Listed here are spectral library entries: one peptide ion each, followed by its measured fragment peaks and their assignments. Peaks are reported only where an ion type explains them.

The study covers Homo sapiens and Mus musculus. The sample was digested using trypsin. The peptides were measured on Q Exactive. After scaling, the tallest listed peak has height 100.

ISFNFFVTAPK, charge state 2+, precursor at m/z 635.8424
120.08 : 100 = imm(F)
173.13 : 91 = a2
244.16 : 50 = y2
129.10 : 42 = y1-H2O
201.12 : 39 = b2
662.39 : 26 = y6
809.45 : 22 = y7
416.25 : 22 = y4
262.12 : 20 = FN internal
207.11 : 18 = SF-CO internal
923.49 : 17 = y8
515.31 : 16 = y5
409.18 : 16 = FNF internal
315.20 : 15 = y3
147.11 : 13 = y1
330.18 : 12 = b3-H2O
1157.59 : 12 = y10
1070.57 : 11 = y9
226.15 : 11 = y2-H2O
234.12 : 10 = FN-CO internal
183.11 : 10 = b2-H2O
130.09 : 10 = y1-NH3
217.10 : 8 = SF-H2O internal
349.15 : 8 = SFN internal
235.11 : 7 = SF internal
Confidence: almost certain, 99%